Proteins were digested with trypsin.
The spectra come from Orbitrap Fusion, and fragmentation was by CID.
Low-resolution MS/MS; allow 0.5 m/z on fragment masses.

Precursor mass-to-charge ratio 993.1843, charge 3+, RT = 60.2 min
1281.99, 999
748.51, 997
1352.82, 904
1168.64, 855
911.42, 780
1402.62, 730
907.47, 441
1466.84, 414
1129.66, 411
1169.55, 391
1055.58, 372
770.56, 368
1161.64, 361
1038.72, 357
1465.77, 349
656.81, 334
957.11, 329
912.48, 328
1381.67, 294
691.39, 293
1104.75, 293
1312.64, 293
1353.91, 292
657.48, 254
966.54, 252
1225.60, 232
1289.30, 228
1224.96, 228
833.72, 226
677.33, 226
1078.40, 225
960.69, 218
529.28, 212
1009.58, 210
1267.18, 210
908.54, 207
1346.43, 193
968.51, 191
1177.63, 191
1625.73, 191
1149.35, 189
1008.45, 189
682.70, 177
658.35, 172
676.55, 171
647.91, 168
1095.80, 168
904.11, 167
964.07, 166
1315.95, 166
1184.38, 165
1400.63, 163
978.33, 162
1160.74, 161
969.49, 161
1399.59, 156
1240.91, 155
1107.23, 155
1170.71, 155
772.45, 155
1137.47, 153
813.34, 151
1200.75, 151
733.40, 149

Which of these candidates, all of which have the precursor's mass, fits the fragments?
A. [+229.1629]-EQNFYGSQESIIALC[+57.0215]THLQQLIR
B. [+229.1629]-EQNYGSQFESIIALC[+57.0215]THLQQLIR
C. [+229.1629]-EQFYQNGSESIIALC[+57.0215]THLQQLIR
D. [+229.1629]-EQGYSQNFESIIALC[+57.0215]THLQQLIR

Select A ([+229.1629]-EQNFYGSQESIIALC[+57.0215]THLQQLIR). How many b and y ions match? 24 for A, 22 for B, 20 for C and 20 for D.

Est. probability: 99%
Interpreted peaks: 1281.99 -> y10, 748.51 -> b4, 1352.82 -> y11, 1168.64 -> y9, 911.42 -> b5, 1402.62 -> b22++, 907.47 -> y7, 1169.55 -> y9 13C, 1055.58 -> b7, 770.56 -> y6, 1465.77 -> y12, 912.48 -> b5 13C, 1381.67 -> b10-H2O, 1104.75 -> b17++, 1312.64 -> b9, 1353.91 -> y11 13C, 657.48 -> y5, 1225.60 -> b19++, 1289.30 -> b20++, 833.72 -> y14++, 677.33 -> y11++, 529.28 -> y4, 908.54 -> y7 13C, 968.51 -> b6, 1625.73 -> b12, 1008.45 -> y8, 1095.80 -> b17-H2O++, 1400.63 -> b10 13C, 1399.59 -> b10, 813.34 -> b12++, 733.40 -> y12++